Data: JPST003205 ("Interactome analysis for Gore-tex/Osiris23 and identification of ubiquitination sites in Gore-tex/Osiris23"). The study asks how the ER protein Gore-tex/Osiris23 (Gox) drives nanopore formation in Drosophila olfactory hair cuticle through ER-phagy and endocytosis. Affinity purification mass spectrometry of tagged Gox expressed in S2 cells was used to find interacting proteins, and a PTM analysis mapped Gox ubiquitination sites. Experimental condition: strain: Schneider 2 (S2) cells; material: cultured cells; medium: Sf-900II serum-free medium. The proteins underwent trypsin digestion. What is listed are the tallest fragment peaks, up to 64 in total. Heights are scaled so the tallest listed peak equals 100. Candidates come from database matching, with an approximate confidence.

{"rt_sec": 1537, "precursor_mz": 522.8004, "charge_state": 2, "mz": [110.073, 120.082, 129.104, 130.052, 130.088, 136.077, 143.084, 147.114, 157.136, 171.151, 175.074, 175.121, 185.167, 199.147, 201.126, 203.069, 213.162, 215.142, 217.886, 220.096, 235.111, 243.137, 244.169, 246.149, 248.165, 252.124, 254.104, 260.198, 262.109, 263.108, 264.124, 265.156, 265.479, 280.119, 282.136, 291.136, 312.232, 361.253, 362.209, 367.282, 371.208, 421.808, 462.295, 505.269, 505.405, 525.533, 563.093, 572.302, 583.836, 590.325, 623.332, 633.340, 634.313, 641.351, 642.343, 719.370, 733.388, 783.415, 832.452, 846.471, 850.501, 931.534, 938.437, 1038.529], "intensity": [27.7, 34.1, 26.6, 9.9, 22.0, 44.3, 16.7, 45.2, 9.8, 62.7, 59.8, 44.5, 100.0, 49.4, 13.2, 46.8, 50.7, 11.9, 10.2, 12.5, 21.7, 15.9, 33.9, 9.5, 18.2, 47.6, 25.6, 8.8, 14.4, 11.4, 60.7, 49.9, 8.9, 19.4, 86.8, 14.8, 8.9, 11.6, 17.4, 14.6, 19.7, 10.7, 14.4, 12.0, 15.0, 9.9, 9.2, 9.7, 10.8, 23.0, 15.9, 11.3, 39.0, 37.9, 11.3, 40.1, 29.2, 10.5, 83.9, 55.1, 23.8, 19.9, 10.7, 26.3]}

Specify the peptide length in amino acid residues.
Residue count: 9.

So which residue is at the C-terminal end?
Lysine (K).

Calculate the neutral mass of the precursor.
1043.586 Da, calculated as (m/z − 1.00728) × 2.

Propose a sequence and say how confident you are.
IVIEEVNTK - probable

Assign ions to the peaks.
185.167 is a2 | 832.452 is y7 | 213.162 is b2 | 147.114 is y1 | 719.370 is y6 | 129.104 is y1-H2O | 590.325 is y5 | 130.088 is y1-NH3 | 931.534 is y8 | 248.165 is y2 | 362.209 is y3 | 572.302 is y5-H2O
Further peaks fit a co-eluting peptide: VVLVEGDSVK (2+, m/z 522.80): 199.147 is b2 | 312.232 is b3 | 505.269 is y5 | 634.313 is y6 | 733.388 is y7 | 846.471 is y8